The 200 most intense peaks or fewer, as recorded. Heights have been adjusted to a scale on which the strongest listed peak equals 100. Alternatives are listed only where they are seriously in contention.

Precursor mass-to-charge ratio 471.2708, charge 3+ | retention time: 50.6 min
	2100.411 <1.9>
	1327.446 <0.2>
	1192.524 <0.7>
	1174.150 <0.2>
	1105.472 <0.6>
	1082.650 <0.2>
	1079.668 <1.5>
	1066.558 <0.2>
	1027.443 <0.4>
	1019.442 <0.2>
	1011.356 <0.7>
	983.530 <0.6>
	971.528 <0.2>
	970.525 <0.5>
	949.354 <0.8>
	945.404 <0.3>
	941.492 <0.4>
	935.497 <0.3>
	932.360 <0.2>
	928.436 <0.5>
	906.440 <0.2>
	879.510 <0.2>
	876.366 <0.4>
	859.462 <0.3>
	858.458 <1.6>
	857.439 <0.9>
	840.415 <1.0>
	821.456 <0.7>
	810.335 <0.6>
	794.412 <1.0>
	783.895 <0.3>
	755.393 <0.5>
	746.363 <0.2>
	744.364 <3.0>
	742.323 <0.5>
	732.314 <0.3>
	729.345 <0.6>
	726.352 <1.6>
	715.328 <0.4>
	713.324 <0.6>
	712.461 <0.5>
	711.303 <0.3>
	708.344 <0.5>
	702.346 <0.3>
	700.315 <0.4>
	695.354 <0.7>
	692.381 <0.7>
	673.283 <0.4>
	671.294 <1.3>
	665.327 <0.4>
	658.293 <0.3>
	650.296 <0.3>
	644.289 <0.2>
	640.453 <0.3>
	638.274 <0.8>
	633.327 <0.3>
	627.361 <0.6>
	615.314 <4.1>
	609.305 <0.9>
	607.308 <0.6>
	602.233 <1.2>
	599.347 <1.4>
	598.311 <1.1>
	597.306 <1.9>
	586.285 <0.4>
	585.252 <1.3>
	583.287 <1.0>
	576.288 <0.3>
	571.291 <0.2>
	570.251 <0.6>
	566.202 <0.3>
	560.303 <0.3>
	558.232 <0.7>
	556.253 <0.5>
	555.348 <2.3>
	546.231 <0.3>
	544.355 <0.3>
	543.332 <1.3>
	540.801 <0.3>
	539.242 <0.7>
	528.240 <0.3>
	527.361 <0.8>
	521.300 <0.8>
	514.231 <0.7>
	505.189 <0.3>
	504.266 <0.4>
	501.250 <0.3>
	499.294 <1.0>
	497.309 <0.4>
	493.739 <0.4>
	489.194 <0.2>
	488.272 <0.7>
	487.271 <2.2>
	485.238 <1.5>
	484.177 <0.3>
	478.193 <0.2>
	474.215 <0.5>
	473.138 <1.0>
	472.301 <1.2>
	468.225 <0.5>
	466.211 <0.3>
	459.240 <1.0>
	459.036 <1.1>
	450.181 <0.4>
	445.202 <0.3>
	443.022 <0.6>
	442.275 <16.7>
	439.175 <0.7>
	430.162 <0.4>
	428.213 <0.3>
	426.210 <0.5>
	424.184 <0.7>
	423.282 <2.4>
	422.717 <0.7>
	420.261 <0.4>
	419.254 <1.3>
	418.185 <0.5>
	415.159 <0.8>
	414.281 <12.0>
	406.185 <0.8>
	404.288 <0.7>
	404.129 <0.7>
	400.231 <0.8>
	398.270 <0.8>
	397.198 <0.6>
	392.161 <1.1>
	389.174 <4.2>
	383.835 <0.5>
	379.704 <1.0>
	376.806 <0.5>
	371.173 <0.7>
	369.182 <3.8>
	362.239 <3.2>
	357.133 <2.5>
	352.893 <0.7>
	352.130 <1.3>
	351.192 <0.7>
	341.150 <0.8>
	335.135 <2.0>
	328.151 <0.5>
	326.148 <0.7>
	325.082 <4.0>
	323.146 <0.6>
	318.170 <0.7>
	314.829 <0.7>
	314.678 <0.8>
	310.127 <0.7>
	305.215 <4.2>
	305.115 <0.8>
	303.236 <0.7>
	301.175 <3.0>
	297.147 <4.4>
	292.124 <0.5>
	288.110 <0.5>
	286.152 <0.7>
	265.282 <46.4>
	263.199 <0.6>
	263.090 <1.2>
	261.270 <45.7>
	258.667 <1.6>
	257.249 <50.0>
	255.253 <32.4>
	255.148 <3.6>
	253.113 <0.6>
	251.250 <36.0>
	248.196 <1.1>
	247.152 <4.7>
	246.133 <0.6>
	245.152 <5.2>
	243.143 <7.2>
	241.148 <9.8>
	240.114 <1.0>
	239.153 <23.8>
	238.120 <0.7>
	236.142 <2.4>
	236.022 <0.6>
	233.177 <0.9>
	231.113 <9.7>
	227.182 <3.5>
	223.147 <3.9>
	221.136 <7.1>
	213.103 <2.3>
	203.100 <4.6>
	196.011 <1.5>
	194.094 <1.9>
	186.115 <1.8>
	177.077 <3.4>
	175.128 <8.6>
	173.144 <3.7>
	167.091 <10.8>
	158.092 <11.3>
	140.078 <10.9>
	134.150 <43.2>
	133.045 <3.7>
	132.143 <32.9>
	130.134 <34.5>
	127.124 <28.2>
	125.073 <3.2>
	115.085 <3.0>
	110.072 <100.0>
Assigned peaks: 110.072 = H immonium, 127.124 = tag reporter, 130.134 = tag reporter, 132.143 = tag reporter, 134.150 = tag reporter, 158.092 = y1-NH3, 255.148 = y2-NH3, 305.215 = cleaved tag, 369.182 = y3-NH3, 414.281 = a1, 442.275 = b1, 487.271 = y4, 488.272 = y4 isotope, 527.361 = a2, 555.348 = b2, 597.306 = y5-H2O, 598.311 = y5-H2O isotope, 615.314 = y5, 640.453 = a3, 726.352 = y6-H2O, 744.364 = y6, 840.415 = y7-NH3, 857.439 = y7, 970.525 = y8, 971.528 = y8 isotope
Top hit: (tmtpro)-HLLEQTNPR (confident, 99%)
Modifications: a TMTpro tag on the N-terminus | Backbone bonds with an ion: 5 of 8 | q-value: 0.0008 | Taxon: Cricetulus griseus | Neutral mass: 1410.791 Da

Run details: Source species: Cricetulus griseus. Recorded for this sample: run type: fraction series; strain: CHO-K1 GS; material: cells; extract: tryptic peptides, high pH reversed-phase fraction; fraction: fraction 3. Proteins were digested with trypsin. Which instrument? timsTOF Pro.